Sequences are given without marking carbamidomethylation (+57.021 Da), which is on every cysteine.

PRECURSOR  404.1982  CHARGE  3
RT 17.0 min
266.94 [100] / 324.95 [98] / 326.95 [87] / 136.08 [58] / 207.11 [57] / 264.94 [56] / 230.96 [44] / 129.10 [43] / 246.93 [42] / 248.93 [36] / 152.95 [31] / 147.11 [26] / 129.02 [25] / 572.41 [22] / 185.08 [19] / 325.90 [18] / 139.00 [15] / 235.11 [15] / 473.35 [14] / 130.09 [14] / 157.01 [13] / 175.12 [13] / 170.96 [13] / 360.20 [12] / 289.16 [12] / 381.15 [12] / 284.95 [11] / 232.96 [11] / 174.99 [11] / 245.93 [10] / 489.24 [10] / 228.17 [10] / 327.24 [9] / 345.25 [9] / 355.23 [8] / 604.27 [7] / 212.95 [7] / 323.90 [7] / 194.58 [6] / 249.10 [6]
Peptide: NEHIIDEANR
Reliability: 0.90
Elemental formula: C49H79N17O19
Theoretical neutral mass: 1209.5738 Da
Share of listed intensity explained: 6%
Observed mass: 1209.573 Da
Order not shown by the fragments: N1-H3
Explained peaks: 175.12: y1; 289.16: y2; 360.20: y3; 381.15: b3; 489.24: y4; 604.27: y5

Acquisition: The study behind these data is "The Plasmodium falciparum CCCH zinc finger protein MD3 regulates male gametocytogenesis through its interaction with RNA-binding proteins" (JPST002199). Experimental condition: organism: Plasmodium falciparum. Cleavage enzyme: trypsin. Fragmentation mode: HCD.